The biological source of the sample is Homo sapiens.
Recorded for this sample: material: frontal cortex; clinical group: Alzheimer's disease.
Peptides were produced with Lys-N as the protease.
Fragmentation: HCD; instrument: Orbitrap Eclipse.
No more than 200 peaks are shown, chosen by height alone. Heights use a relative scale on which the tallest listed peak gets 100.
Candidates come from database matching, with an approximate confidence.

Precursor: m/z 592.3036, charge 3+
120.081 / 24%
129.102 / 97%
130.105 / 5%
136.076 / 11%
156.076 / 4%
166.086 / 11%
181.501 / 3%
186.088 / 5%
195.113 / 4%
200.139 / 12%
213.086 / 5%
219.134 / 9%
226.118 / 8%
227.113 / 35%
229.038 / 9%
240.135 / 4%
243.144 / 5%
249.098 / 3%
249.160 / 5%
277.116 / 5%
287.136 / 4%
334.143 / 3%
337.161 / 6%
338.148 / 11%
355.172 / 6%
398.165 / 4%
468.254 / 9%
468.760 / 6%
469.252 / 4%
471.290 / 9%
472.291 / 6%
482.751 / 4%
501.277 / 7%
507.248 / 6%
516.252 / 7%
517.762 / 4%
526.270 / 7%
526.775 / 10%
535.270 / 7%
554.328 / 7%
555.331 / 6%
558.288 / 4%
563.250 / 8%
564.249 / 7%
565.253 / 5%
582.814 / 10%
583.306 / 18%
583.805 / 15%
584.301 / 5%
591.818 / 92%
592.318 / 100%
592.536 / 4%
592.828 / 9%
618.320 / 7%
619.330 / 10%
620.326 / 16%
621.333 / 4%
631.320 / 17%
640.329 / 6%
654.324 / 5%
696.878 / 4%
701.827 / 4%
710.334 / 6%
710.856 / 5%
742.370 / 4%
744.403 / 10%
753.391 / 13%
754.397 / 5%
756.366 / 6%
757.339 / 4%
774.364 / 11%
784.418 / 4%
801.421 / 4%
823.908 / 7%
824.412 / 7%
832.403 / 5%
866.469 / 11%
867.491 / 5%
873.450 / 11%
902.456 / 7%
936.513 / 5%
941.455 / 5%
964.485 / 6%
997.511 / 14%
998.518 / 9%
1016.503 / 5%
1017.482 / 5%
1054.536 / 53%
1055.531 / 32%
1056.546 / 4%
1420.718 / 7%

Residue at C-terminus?
A, that is, alanine.

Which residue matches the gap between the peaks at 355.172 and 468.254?
The residue matching the gap of 113.082 is leucine or isoleucine (L/I), residue mass 113.084.

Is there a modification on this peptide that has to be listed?
No modification to report.

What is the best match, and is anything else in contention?
1) KNLSDSEKELYIQHA [99%]

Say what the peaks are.
ion	m/z
y2	227.113
y3	355.172
y4	468.254
y5	631.320
y6	744.403
y7	873.450
y8^2	501.277
y12^2	710.334
y14^2	823.908
b2	243.144
b5	558.288
b7	774.364
b8	902.456
b9^2	516.252
b11^2	654.324
b12	1420.718
b12^2	710.856
y3-18	337.161
y3-17	338.148
y12-17^2	701.827
b2-17	226.118
b7-17	757.339
b9-18^2	507.248
imm. Y	136.076
y14^2 isotope	824.412